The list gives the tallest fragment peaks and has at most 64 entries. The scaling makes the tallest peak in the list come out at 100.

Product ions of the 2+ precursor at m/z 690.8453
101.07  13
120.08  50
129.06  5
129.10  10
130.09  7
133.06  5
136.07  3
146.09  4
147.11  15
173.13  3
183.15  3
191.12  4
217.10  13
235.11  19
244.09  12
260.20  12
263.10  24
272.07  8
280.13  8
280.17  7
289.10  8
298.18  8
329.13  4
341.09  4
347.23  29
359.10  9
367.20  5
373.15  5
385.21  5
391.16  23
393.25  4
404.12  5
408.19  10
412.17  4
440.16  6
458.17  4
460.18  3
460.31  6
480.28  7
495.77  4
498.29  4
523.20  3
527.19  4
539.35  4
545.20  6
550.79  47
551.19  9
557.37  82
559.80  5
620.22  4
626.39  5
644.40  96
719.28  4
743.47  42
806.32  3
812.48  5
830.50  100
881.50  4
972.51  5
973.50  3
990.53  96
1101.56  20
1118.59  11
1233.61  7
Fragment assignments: 101.07 = immonium Q; 120.08 = immonium F; 129.10 = y1-H2O; 130.09 = y1-NH3; 147.11 = y1; 235.11 = a2; 244.09 = int(DQ); 260.20 = y2; 263.10 = b2; 280.17 = int(SPL-H2O); 289.10 = int(QC[Carbamidomethyl]); 298.18 = int(SPL); 347.23 = y3; 373.15 = b3-H2O; 385.21 = int(SPLS); 391.16 = b3; 404.12 = int(DQC[Carbamidomethyl]); 460.31 = y4; 495.77 = y9++; 523.20 = a4; 539.35 = y5-H2O; 550.79 = y10-H2O++; 551.19 = b4; 557.37 = y5; 559.80 = y10++; 620.22 = b5-H2O; 626.39 = y6-H2O; 644.40 = y6; 719.28 = b6-H2O; 743.47 = y7; 806.32 = b7-H2O; 812.48 = y8-H2O; 830.50 = y8; 972.51 = y9-H2O; 973.50 = y9-NH3; 990.53 = y9; 1101.56 = y10-NH3; 1118.59 = y10; 1233.61 = y11
Ranked matches:
  FDQC[Carbamidomethyl]SVSPLSLK: 99%
Mods: carbamidomethylation on C4; Calculated mass: 1379.6755 Da; Explained intensity: 86%; Bond coverage: 11 of 11; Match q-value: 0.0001; From protein: ATP-dependent RNA helicase (KIW84_045452, A0A9D4XNA1); Protein positions: 220-231; Measured neutral mass: 1379.676 Da; Order taken from the database: none

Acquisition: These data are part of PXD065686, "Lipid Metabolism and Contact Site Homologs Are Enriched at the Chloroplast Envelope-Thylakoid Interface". Species sampled: Lathyrus oleraceus. Conditions of this sample: material: chloroplast membrane fraction; extract: sucrose gradient membrane fraction, in-gel tryptic digest. Proteins were proteolysed with trypsin. These spectra were measured on Orbitrap Eclipse.